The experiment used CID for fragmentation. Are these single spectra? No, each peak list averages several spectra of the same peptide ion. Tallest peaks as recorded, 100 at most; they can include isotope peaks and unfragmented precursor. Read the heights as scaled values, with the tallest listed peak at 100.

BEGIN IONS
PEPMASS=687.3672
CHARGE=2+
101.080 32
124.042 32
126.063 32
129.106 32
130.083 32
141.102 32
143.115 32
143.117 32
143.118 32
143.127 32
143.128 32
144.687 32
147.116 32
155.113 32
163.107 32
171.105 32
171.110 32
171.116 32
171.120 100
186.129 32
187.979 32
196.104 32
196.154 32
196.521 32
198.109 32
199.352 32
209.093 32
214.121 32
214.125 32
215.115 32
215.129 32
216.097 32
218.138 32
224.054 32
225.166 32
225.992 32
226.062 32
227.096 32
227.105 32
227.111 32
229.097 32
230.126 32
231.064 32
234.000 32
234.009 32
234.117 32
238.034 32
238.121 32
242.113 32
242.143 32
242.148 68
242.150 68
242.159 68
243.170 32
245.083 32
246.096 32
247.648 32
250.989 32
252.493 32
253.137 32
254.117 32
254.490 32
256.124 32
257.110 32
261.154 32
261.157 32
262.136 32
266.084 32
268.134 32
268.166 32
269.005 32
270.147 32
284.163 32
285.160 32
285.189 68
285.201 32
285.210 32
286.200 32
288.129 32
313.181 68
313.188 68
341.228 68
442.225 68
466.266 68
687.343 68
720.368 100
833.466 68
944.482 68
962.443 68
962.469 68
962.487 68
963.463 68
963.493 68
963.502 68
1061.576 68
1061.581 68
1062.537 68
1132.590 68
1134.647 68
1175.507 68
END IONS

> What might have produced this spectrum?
{"VAAAVELADATTNK": "99%"}

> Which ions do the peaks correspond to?
y7+ (720.37), b3+ (242.15), a4+ (285.19), b4+ (313.19), y8+ (833.47), y9-H2O+ (944.48), y9+ (962.49), y9+ iso1 (963.49), y9+ iso1 (963.50), y10+ (1061.58), y11+ (1132.59), y1-H2O+ (129.11), y1-NH3+ (130.08), a2+ (143.12), y1+ (147.12), b2+ (171.11), y2+ (261.16)

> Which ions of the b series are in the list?
b2, b3 and b4.

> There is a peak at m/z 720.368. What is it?
The ion y7+ gives the peak at m/z 720.368; it corresponds to the last 7 residues (ADATTNK), charge 1+.

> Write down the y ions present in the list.
y1, y2, y7, y8, y9, y10 and y11.